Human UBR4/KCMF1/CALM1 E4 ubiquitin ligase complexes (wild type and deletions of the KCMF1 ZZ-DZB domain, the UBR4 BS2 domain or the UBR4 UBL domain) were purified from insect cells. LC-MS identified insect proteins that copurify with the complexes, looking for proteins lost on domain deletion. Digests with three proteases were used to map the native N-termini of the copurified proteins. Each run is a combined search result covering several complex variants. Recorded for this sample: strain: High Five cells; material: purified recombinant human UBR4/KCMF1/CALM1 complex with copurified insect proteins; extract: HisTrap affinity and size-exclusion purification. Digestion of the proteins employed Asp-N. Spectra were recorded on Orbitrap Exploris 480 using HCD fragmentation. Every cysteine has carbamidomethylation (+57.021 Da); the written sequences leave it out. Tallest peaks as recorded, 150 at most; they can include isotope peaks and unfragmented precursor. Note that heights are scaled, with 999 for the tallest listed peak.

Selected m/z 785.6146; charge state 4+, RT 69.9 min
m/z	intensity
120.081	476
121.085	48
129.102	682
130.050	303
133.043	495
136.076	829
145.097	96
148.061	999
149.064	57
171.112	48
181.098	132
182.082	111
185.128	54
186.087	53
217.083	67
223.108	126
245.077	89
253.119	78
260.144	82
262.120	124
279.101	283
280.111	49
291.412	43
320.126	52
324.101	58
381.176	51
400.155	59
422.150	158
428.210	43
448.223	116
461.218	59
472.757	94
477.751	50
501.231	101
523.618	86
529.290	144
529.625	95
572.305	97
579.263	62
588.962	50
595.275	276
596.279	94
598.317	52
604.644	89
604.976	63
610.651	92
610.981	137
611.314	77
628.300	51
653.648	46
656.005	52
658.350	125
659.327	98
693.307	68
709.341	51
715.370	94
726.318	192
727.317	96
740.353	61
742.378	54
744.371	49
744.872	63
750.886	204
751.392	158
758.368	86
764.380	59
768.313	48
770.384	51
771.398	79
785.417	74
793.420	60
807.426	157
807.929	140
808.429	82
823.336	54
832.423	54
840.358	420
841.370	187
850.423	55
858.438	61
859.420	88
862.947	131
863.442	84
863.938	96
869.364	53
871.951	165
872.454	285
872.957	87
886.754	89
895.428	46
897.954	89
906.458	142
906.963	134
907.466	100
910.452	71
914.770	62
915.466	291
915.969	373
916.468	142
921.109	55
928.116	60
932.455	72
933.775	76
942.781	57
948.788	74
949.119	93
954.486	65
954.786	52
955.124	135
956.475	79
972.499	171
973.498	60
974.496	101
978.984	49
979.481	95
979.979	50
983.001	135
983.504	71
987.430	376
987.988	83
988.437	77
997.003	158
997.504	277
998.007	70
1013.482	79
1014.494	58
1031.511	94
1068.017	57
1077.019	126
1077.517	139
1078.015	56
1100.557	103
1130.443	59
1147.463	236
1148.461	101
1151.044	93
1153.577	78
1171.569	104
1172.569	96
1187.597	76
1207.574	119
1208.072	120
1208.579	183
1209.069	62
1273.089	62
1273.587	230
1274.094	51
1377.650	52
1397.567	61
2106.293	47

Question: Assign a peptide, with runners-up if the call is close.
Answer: DEKQKETIQSKNALESYCFNMKSTME
Match confidence: 99%

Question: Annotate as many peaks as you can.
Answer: 148.061 [y1], 279.101 [y2], 595.275 [y5], 726.318 [y6], 840.358 [y7], 987.430 [y8], 1147.463 [y9], 1397.567 [y11], 245.077 [b2], 501.231 [b4], 758.368 [b6], 859.420 [b7], 972.499 [b8], 1100.557 [b9], 1187.597 [b10], 658.350 [b11^2+], 715.370 [b12^2+], 750.886 [b13^2+], 807.426 [b14^2+], 871.951 [b15^2+], 915.466 [b16^2+], 610.651 [b16^3+], 997.003 [b17^2+], 1077.019 [b18^2+], 1207.574 [b20^2+], 1273.089 [b21^2+], 130.050 [y1-H2O], 823.336 [y7-NH3], 1130.443 [y9-NH3], 740.353 [b6-H2O], 954.486 [b8-H2O], 477.751 [b8-H2O^2+], 742.378 [b13-NH3^2+], 862.947 [b15-H2O^2+], 906.458 [b16-H2O^2+], 987.988 [b17-H2O^2+], 1068.017 [b18-H2O^2+], 217.083 [a2], 185.128 [AL internal], 186.087 [NA internal], 260.144 [MK internal], 262.120 [FN internal], 320.126 [STM internal], 324.101 [YC internal], 422.150 [CFN internal], 448.223 [MKST internal], 461.218 [NMKS internal], 120.081 [imm. F], 133.043 [imm. C(cam)], 136.076 [imm. Y], 121.085 [imm. F 13C], 149.064 [y1 13C], 596.279 [y5 13C], 610.981 [b16^3+ 13C], 611.314 [b16^3+ 13C2], 727.317 [y6 13C], 751.392 [b13^2+ 13C], 807.929 [b14^2+ 13C], 808.429 [b14^2+ 13C2], 863.442 [b15-H2O^2+ 13C], 863.938 [b15-H2O^2+ 13C2], 872.454 [b15^2+ 13C], 872.957 [b15^2+ 13C2], 906.963 [b16-H2O^2+ 13C], 907.466 [b16-H2O^2+ 13C2], 915.969 [b16^2+ 13C], 916.468 [b16^2+ 13C2], 973.498 [b8 13C], 988.437 [y8 13C], 997.504 [b17^2+ 13C], 998.007 [b17^2+ 13C2], 1077.517 [b18^2+ 13C], 1078.015 [b18^2+ 13C2], 1148.461 [y9 13C], 1208.072 [b20^2+ 13C], 1208.579 [b20^2+ 13C2]

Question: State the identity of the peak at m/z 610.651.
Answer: The ion observed at m/z 610.651 is b16^3+. It represents the first 16 residues (DEKQKETIQSKNALES), charge 3+.

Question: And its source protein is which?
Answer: Heat shock 70 kDa protein cognate 4 (LOC113506423, A0A7E5WY23), residues 531 to 556; number of other genes with the same peptide: 2.